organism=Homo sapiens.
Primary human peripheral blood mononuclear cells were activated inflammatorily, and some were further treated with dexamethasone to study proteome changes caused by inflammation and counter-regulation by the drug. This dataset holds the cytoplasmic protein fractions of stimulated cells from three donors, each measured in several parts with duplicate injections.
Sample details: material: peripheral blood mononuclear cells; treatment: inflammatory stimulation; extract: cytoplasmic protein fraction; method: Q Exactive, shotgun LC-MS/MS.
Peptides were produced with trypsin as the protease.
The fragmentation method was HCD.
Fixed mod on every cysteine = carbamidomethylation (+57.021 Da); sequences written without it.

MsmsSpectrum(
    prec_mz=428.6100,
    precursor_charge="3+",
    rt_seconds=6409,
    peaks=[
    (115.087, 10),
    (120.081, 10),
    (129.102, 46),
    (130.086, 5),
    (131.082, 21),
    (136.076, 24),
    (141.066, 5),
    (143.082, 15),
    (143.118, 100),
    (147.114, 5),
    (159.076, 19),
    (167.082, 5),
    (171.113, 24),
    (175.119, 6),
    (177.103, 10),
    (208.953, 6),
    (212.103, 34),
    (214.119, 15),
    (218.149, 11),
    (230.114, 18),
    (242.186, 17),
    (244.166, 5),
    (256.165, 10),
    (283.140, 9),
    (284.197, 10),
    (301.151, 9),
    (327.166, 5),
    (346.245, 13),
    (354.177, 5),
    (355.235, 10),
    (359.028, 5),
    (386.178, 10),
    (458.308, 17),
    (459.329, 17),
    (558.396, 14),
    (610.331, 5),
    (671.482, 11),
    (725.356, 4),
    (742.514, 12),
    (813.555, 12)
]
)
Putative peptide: AVASAAAALVLKAK [strong]
PTMs: none | Elemental formula: C58H106N16O16 | Theoretical neutral mass: 1282.7973 Da | Mass error: +8.5 ppm | Taxon: Homo sapiens | Residues whose order the peaks leave open: A1-V2, A3-A6
Fragment ions: 129.102: y1-H2O | 130.086: y1-NH3 | 143.118: a2 | 147.114: y1 | 171.113: b2 | 212.103: int(ASA-H2O) | 214.119: int(AAA) | 218.149: y2 | 230.114: int(ASA) | 256.165: int(AAL) | 284.197: int(ALV) | 301.151: int(ASAA) | 346.245: y3 | 355.235: int(AALV) | 459.329: y4 | 558.396: y5 | 671.482: y6 | 742.514: y7 | 813.555: y8